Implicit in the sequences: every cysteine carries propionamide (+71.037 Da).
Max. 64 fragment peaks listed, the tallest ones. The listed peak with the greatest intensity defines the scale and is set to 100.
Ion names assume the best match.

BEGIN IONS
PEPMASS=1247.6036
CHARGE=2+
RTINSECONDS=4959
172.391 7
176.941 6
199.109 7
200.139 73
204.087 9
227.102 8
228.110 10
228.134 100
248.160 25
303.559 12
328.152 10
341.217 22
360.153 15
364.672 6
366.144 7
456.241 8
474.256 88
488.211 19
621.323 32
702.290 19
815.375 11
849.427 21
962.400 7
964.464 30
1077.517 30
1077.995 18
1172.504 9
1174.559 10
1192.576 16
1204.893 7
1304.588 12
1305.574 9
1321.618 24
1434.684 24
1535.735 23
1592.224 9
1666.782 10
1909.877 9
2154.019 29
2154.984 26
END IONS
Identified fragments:
248.160,y2
474.256,y4
621.323,y5
849.427,y7
964.464,y8
1192.576,y10
1321.618,y11
1434.684,y12
1535.735,y13
1666.782,y14
1909.877,y16
2154.019,y18
1077.517,y18²⁺
228.134,b2
341.217,b3
456.241,y4-H2O
1174.559,y10-H2O
1304.588,y11-NH3
200.139,a2
199.109,internal PE-CO
227.102,internal PE
328.152,internal PET
360.153,internal PFD
488.211,internal PFDQ
ID: NIIPFDQMTIEDLN[+0.9840]EVFPETK [very strong, 99%]
Formula: C112H172N24O38S | Calculated mass: 2493.1985 Da | Precursor mass error: -2.3 ppm | Share of listed intensity explained: 79% | Cleavages seen: 13 of 20 | Source protein: ATP synthase peripheral stalk subunit d, mitochondrial (ATP5PD, P13620) | Position in protein: 124-144 | Species: Bos taurus | Precursor neutral mass: 2493.193 Da

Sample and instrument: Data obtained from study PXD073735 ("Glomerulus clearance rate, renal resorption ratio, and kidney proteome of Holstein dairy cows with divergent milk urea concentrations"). Species of origin: Bos taurus. Conditions of this sample: strain: German Holstein; material: kidney cortex and medulla; medium: total mixed ration, 15% crude protein. Proteins were cut into peptides with trypsin. The mass spectrometer used for acquisition was Q Exactive HF.